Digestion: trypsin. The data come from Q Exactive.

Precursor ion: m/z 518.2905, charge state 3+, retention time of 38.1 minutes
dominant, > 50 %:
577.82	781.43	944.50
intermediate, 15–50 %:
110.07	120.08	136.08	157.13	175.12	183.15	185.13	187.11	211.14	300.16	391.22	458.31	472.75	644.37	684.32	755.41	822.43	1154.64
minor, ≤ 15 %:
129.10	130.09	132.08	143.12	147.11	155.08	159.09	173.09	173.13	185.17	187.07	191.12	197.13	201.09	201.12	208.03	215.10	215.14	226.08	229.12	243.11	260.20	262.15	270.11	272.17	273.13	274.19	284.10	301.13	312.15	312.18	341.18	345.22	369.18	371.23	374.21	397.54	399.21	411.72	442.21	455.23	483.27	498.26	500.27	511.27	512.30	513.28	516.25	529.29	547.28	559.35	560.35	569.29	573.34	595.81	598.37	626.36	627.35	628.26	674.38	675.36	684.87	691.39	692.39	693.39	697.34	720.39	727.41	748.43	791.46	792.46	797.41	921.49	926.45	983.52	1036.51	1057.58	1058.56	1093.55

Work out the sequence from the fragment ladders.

From precursor m/z 518.2905 and charge 3+, the neutral mass comes to 1551.850 Da.

In the y series, reading runs from the C-terminus and begins at water plus a proton (19.018):
y1 175.12: +156.10 = R
y2 274.19: +99.07 = V
y4 458.31: +184.12 = maybe A + L/I; order not shown
y5 573.34: +115.03 = D
y6 644.37: +71.03 = A
y7 781.43: +137.06 = H
y8 944.50: +163.07 = Y
y9 1057.58: +113.08 = L/I
y10 1154.64: +97.06 = P
Last y ion to whole peptide (MH+): 398.22 = unidentified residues

With a proton (1.007) as the starting point, the b ladder from the N-terminus reads:
b2 185.13: +184.12 = maybe A + L/I; order not shown
b3 300.16: +115.03 = D

b 300.16 plus y 1154.64 differs from the neutral mass plus two protons by 99.06 = V

Together the steps give [184.12]DVPLYHAD[184.12]VR, with each open stretch written as its mass. Mass does not tell L from I, so L stands for either.

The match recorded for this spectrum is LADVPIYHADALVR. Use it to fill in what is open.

LA weighs 184.121, for the gap of 184.12.
AL weighs 184.121, for the gap of 184.12.
The peptide's calculated mass is 1551.841 Da.

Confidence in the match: 99%
Annotation: 175.12 y1, 274.19 y2, 458.31 y4, 573.34 y5, 644.37 y6, 781.43 y7, 391.22 y7++, 944.50 y8, 472.75 y8++, 1057.58 y9, 529.29 y9++, 1154.64 y10, 577.82 y10++, 627.35 y11++, 684.87 y12++, 720.39 y13++, 185.13 b2, 300.16 b3, 626.36 y6-H2O, 157.13 a2, 183.15 internal PI-CO, 187.07 internal AD, 187.11 internal DV-CO, 197.13 internal VP, 211.14 internal PI, 215.10 internal DV, 374.21 internal PIY, 511.27 internal PIYH, 697.34 internal PIYHAD, 110.07 immonium H, 136.08 immonium Y